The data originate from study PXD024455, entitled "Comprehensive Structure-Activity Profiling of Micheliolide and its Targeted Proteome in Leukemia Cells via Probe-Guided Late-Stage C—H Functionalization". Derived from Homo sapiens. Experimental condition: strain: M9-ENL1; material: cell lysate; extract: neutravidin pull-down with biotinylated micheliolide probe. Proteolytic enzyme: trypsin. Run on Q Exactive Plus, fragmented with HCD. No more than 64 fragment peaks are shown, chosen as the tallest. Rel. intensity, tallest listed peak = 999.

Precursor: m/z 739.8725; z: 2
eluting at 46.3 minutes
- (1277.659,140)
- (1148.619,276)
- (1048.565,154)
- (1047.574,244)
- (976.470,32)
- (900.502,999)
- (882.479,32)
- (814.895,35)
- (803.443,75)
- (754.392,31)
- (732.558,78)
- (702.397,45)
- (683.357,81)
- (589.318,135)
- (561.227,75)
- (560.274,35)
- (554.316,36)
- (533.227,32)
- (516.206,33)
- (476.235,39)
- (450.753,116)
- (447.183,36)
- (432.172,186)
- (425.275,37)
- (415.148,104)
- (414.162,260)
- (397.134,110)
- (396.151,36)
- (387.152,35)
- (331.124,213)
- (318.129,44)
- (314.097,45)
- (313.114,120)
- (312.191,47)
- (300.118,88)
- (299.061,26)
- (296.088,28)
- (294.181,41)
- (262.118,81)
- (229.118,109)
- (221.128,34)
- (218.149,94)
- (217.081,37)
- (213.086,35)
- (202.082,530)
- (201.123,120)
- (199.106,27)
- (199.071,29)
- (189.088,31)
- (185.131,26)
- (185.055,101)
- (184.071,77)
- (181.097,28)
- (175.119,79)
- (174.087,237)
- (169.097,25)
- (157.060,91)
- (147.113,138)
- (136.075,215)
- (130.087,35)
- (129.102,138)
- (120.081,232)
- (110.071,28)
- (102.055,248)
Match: NSETFPTILEEAK
Confidence in the match: high, 99%
Next best: n/a
Mods: none; Mass error: +0.3 ppm; Bond coverage: 10 of 12; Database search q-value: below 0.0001; Precursor neutral mass: 1477.730 Da
Peak identities:
immonium E 102.055
immonium F 120.081
y1-H2O+ 129.102
y1-NH3+ 130.087
y1+ 147.113
a2+ 174.087
int PT-H2O 181.097
b2-H2O+ 184.071
b2-NH3+ 185.055
int SE-CO 189.088
int SE-H2O 199.071
int PT 199.106
y2-NH3+ 201.123
b2+ 202.082
int SE 217.081
y2+ 218.149
int PTI-H2O 294.181
int SET-H2O 300.118
int PTI 312.191
b3-H2O+ 313.114
b3-NH3+ 314.097
int SET 318.129
b3+ 331.124
b4-H2O+ 414.162
b4-NH3+ 415.148
int PTIL 425.275
b4+ 432.172
y8++ 450.753
y4+ 476.235
int PTILE 554.316
b5-H2O+ 561.227
y5+ 589.318
int PTILEE 683.357
y6+ 702.397
y7+ 803.443
y8+ 900.502
y9+ 1047.574
y10+ 1148.619
y11+ 1277.659